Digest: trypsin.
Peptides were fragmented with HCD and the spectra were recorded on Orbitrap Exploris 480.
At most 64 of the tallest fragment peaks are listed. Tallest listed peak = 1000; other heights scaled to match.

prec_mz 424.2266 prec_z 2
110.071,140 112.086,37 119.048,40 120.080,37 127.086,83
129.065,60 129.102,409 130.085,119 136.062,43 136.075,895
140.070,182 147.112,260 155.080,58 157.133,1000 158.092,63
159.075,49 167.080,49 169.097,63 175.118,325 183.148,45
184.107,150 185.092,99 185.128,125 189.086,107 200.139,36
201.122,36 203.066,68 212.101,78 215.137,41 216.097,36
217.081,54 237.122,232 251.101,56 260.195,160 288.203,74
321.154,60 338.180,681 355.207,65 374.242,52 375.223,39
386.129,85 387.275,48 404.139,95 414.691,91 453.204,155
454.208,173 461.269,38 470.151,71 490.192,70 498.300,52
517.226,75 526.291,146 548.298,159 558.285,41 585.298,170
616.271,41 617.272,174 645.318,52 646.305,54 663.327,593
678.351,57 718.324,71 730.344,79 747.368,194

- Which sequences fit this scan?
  {"AIDSSNLK": 0.99}

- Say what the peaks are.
  157.133 = a2 | 663.327 = y6 | 129.102 = y1-H2O | 147.112 = y1 | 260.195 = y2 | 548.298 = y5 | 185.128 = b2 | 130.085 = y1-NH3 | 404.139 = int. DSSN | 646.305 = y6-NH3 | 645.318 = y6-H2O | 461.269 = y4

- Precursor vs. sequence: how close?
  The theoretical m/z is 424.2296, which gives an error of -7.1 ppm.